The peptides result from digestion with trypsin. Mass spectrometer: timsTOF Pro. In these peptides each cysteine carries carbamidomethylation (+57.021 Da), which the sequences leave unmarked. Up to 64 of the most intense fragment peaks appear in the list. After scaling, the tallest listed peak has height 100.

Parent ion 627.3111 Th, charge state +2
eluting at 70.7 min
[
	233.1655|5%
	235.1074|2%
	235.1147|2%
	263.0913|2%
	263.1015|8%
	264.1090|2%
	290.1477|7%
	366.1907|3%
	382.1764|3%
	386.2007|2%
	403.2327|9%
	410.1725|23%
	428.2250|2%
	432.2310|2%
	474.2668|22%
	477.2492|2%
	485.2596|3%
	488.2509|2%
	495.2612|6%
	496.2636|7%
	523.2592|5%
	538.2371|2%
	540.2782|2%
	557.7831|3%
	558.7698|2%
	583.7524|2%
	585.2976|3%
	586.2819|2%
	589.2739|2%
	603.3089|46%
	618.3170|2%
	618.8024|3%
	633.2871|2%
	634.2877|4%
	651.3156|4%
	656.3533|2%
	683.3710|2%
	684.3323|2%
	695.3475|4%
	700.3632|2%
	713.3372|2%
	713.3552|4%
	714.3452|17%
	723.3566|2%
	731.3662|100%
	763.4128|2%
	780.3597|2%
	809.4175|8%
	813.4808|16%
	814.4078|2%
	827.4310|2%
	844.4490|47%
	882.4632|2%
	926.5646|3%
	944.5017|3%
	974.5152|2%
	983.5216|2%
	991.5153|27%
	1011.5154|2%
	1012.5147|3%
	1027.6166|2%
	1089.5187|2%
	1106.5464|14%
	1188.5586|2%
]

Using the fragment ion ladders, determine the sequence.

Given a precursor m/z of 627.3111 and a charge of 2+, the neutral mass equals 1252.608 Da.

Here is the y series, read from the C-terminus and starting from water plus a proton (19.018):
y2 290.1477: +271.1299 = a gap that fits D + R (order open)
y3 403.2327: +113.0850 = L/I
y4 474.2668: +71.0341 = A
y5 603.3089: +129.0421 = E
y6 731.3662: +128.0573 = Q
y7 844.4490: +113.0828 = L/I
y8 991.5153: +147.0663 = F
y9 1106.5464: +115.0311 = D
Step from the final y ion to the whole peptide (MH+): 147.07 = F

From the N-terminus, the b series, with one proton (1.007) as its origin:
b2 263.1015: +262.0942 = a gap that fits D + F, or M + M (order open)
b3 410.1725: +147.0710 = F
b4 523.2592: +113.0867 = L/I
b5 651.3156: +128.0564 = Q
b6 780.3597: +129.0441 = E

Result: FDFLQEAL[271.1299 Da], incomplete where a mass is shown. L = Leu or Ile.

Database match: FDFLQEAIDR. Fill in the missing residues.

DR accounts for the 271.1299 gap (calc. 271.128).
Calculated mass 1252.609 Da; observed 1252.608 Da.

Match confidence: almost certain, 99%
Labelled peaks: a2 (235.1074); b2 (263.1015); y2 (290.1477); y6 2+ (366.1907); a3 (382.1764); y3-NH3 (386.2007); y3 (403.2327); b3 (410.1725); y4 (474.2668); a4 (495.2612); y8 2+ (496.2636); b4 (523.2592); y5-H2O (585.2976); y5-NH3 (586.2819); y5 (603.3089); p-H2O 2+ (618.3170); p-NH3 2+ (618.8024); b5-NH3 (634.2877); b5 (651.3156); y6-H2O (713.3552); y6-NH3 (714.3452); y6 (731.3662); b6 (780.3597); y7-NH3 (827.4310); y7 (844.4490); y8 (991.5153); y9-NH3 (1089.5187); y9 (1106.5464)